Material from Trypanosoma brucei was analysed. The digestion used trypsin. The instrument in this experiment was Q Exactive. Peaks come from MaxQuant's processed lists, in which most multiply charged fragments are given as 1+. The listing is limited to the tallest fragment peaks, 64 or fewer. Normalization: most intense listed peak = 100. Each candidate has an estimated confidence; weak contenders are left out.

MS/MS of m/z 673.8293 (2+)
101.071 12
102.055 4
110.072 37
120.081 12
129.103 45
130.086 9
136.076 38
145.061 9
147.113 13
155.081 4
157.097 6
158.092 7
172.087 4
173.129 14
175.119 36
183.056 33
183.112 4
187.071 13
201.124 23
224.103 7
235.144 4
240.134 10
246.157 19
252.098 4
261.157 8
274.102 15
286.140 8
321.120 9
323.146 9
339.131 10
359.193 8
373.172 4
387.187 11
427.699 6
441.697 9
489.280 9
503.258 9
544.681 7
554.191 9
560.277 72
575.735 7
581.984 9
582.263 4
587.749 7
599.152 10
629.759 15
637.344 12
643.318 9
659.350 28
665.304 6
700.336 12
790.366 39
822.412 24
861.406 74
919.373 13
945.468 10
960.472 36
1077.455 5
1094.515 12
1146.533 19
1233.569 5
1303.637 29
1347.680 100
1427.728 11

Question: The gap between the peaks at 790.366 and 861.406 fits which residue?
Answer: The gap is 71.040, which matches alanine (A), residue mass 71.037.

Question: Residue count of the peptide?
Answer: 14 residues.

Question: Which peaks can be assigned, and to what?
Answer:
y1 +R	175.119
y5	489.280
y8 +DDA	790.366
y9 +A	861.406
y10 +V	960.472
y12 +GE	1146.533
y13 +S	1233.569
b2 +LS	201.124
b4 +GE	387.187
y1-NH3	158.092
b2-H2O	183.112
b3-H2O	240.134
a2	173.129
a4	359.193
SGE internal	274.102
GEV internal	286.140
SGEV internal	373.172
imm. E	102.055

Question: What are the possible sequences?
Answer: LSGEVADDAGGVTR, 99%

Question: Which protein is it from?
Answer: RanBP2-type domain-containing protein (Tb09.160.0670, Q38FX2), residues 2631 to 2644.

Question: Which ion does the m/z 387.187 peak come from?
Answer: The peak at m/z 387.187 is the ion b4, which here means the first 4 residues (LSGE), charge 1+.

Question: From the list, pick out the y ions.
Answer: y1, y5, y8, y9, y10, y12 and y13.

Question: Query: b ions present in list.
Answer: b2 and b4.